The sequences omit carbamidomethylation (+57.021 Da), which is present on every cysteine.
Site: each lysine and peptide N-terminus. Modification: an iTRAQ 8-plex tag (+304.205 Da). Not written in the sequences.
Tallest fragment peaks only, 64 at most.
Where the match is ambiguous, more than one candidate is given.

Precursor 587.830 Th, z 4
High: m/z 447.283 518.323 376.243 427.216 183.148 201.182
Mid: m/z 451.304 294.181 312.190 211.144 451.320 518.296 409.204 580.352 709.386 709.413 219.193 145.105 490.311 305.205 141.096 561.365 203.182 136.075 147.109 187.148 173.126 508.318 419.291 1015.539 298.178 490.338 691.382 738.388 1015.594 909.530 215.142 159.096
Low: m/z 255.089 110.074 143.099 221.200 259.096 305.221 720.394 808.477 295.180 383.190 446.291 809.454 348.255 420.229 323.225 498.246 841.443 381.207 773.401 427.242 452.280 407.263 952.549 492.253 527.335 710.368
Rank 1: AAAAPLTDPITLTVEEK, probability 99%
Elemental formula: C91[13C]14H178N24[15N]2O33
Calculated mass: 2347.3460 Da
Intensity explained: 46%
Bond coverage: 9 of 16
Order not fixed by the main ion series: A4-D8, P9-L12
Labelled peaks:
294.181 → internal PLT-H2O
295.180 → internal PLT-H2O 13C
312.190 → internal PLT
348.255 → a1
376.243 → b1
419.291 → a2
427.216 → internal PLTD
447.283 → b2
451.320 → y1
490.338 → a3
518.323 → b3
580.352 → y2
691.382 → y3-H2O
709.413 → y3
808.477 → y4
909.530 → y5
1015.594 → b8

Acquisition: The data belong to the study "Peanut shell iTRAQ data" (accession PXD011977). Organism(s): Arachis hypogaea. The sample: run type: fraction series; material: shell; extract: high-pH reversed-phase peptide fraction; itraq channels: mixed treatment conditions. The peptides come from proteins digested with trypsin. The spectra were recorded on TripleTOF 5600.